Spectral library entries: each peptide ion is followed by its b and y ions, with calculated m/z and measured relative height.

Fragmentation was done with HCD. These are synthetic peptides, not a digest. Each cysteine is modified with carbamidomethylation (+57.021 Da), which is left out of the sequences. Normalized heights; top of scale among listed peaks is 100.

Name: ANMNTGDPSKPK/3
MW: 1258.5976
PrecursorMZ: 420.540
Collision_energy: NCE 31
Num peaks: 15
147.113 27 y1
186.087 37 b2
244.166 68 y2
278.676 50 y5^2
336.190 7 y6^2
372.261 11 y3
415.224 45 y8^2
459.293 14 y4
472.246 11 y9^2
537.766 9 y10^2
556.345 100 y5
671.372 7 y6
728.394 21 y7
829.441 19 y8
943.484 9 y9

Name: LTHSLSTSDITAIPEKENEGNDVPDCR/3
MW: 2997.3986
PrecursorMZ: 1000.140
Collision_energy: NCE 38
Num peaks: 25
175.119 7 y1
215.139 3 b2
335.150 100 y2
352.198 14 b3
439.230 14 b4
450.177 2 y3
471.730 7 b9^2
547.229 36 y4
552.314 6 b5
639.346 6 b6
646.298 46 y5
716.810 2 y12^2
761.325 4 y6
829.857 4 y14^2
875.368 2 y7
932.389 15 y8
942.453 23 b9
1055.537 4 b10
1061.432 6 y9
1175.475 10 y10
1227.622 4 b12
1304.517 7 y11
1432.612 4 y12
1561.655 3 y13
1658.708 24 y14

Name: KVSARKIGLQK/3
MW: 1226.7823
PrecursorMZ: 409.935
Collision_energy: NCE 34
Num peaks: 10
147.113 49 y1
228.171 5 b2
275.171 7 y2
421.782 13 y7^2
445.277 14 y4
477.316 8 b9^2
500.817 93 y9^2
541.346 15 b10^2
542.341 22 b5
550.351 100 y10^2

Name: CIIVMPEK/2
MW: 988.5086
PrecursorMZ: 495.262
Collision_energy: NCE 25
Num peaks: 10
147.113 10 y1
274.122 45 b2
276.155 2 y2
358.704 1 y6^2
373.208 29 y3
387.206 12 b3
504.249 17 y4
603.317 31 y5
716.401 100 y6
829.485 5 y7

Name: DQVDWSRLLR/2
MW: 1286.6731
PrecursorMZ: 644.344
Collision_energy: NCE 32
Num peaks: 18
175.119 26 y1
244.093 30 b2
288.203 3 y2
322.714 1 y5^2
343.161 4 b3
401.287 4 y3
415.753 78 y6^2
444.204 1 b7^2
458.188 3 b4
473.267 4 y7^2
522.801 4 y8^2
586.830 100 y9^2
830.500 2 y6
887.401 3 b7
945.526 2 y7
1000.485 4 b8
1044.595 1 y8
1113.569 13 b9

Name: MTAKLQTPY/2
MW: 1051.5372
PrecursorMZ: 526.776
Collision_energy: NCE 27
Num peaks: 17
182.081 2 y1
233.095 11 b2
279.134 100 y2
304.133 1 b3
337.189 1 b6^2
380.182 11 y3
387.713 2 b7^2
432.228 3 b4
436.239 3 b8^2
461.256 1 y8^2
508.240 1 y4
545.312 5 b5
673.370 9 b6
749.419 3 y6
774.418 35 b7
820.456 17 y7
921.504 12 y8